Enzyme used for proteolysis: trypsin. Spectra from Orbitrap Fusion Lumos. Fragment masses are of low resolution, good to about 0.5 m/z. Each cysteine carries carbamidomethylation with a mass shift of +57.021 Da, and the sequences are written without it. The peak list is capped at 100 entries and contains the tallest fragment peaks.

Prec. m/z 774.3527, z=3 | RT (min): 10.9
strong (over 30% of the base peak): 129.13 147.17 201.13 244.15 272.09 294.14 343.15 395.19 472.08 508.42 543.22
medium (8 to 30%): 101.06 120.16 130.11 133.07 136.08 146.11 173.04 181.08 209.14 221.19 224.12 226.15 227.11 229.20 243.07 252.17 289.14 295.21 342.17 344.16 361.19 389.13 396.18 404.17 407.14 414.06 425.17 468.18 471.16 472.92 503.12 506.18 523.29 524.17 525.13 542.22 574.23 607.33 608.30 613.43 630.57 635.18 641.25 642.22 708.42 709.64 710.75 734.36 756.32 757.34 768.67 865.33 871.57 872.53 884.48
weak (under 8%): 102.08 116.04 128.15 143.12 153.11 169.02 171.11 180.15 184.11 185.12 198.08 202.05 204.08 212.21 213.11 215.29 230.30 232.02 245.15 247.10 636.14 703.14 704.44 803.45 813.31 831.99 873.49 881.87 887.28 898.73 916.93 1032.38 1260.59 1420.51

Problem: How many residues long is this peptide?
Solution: The peptide has 19 residues.

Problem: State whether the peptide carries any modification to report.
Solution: Negative.

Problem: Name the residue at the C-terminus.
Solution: Lysine (K).

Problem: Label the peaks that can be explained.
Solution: 147.17 y1 +K, 294.14 y2 +F, 395.19 y3 +T, 198.08 y3(2+), 508.42 y4 +I, 607.33 y5 +V, 708.42 y6 +T, 871.57 y7 +Y, 630.57 y10(2+) +PMC, 710.75 y11(2+) +C, 831.99 y13(2+) +DK, 916.93 y15(2+) +AV, 289.14 b2 +QC, 129.13 y1-18, 272.09 b2-17, 342.17 b3-18, 343.15 b3-17, 471.16 b4-18, 472.08 b4-17, 542.22 b5-18, 543.22 b5-17, 641.25 b6-18, 756.32 b7-18, 884.48 b8-18, 101.06 a1, 768.67 precursor-18(3+), 120.16 imm. F, 136.08 imm. Y, 396.18 y3 isotope, 472.92 b4-17 isotope, 872.53 y7 isotope

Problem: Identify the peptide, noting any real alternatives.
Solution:
#1 QCAEAVDKCPMCYTVITFK (prob. 99%)

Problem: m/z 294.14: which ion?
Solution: The annotation at m/z 294.14 is y2, which stands for the last 2 residues (FK), charge 1+.

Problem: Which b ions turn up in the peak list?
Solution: b2.